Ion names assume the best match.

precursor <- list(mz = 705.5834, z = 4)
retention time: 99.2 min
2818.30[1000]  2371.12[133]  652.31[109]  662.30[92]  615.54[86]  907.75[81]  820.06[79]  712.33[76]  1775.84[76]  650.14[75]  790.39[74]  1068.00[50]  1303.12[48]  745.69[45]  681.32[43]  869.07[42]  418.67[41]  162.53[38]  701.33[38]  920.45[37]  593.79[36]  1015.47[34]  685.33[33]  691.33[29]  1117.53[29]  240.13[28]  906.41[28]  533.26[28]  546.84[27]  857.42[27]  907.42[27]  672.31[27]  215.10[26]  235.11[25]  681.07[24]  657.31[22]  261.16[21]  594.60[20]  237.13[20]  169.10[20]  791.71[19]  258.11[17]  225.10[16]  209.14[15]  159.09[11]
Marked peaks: 533.26 y4, 662.30 y5 +E, 790.39 y6 +K, 1775.84 y14, 1068.00 y17++ +TEE, 712.33 y17+++, 1117.53 y18++ +V, 2371.12 y19 +H, 820.06 y20+++ +S, 1303.12 y21++ +F, 869.07 y21+++, 907.42 y22+++ +D, 215.10 b2 +VD, 685.33 b6, 1015.47 b17++, 701.33 precursor-NH3++++, 159.09 immonium W, 907.75 y22+++ iso1
Proposed peptide: VDFSHVTEEWRDLQSAEKEEQEK, strong, 90%
Formula: C121H183N33O45
Theoretical neutral mass: 2818.3046 Da
Precursor error: -0.0 ppm
Residues the ladder does not order: T7-E9, W10-E17, E20-K23

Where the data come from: Species of origin: Carassius carassius. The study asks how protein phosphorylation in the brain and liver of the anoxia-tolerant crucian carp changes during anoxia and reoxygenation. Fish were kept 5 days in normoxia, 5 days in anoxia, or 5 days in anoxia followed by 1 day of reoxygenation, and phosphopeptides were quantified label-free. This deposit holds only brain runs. Sample conditions: material: brain; extract: phosphopeptides (TiO2 enrichment). The peptides come from proteins digested with trypsin. Mass spectrometer used: Q Exactive.